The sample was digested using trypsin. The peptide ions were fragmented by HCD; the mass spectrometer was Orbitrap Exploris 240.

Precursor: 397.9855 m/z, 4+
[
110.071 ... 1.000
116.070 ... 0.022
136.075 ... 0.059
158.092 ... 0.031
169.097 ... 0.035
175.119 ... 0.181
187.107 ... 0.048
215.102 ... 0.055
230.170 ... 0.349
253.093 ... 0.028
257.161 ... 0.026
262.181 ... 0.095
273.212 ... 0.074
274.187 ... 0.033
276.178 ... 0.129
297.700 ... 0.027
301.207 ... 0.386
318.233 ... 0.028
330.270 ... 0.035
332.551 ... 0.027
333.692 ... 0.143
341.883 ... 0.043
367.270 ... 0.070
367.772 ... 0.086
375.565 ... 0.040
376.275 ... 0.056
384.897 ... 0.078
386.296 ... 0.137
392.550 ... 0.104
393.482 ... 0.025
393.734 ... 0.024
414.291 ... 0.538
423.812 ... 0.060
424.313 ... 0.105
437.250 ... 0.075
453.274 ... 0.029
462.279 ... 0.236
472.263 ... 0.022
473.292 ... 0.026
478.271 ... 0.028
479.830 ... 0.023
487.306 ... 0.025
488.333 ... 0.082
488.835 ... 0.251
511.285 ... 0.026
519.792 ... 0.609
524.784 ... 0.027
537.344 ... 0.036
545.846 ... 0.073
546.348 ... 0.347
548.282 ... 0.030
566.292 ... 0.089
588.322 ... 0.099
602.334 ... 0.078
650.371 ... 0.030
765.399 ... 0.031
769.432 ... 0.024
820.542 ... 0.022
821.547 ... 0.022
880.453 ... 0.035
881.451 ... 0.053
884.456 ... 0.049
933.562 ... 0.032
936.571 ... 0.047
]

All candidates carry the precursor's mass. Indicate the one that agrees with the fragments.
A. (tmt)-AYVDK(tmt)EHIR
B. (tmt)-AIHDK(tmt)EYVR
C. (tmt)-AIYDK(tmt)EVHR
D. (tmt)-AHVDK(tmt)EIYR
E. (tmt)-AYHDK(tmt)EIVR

Candidate B, (tmt)-AIHDK(tmt)EYVR. Tally of matched b and y ions: 2 for A, 14 for B, 5 for C, 3 for D and 3 for E.

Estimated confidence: secure
Peaks accounted for:
mz,ion
110.071,Imm-H
136.075,Imm-Y
158.092,y1-NH3
175.119,y1
230.170,tag ion
253.093,internal-HD
257.161,y2-NH3
273.212,a1
274.187,y2
276.178,b3++
301.207,b1
333.692,b4++
341.883,b5+++
384.897,b6+++
386.296,a2
392.550,y7+++
393.482,precursor-H2O++++
393.734,precursor-H2O++++ isotope
414.291,b2
437.250,y3
453.274,y5-H2O++
462.279,y5++
473.292,internal-DK(tmt)
487.306,internal-K(tmt)E
519.792,y6++
548.282,y4-H2O
566.292,y4
588.322,y7++
602.334,internal-DK(tmt)E
650.371,internal-K(tmt)EY
765.399,internal-DK(tmt)EY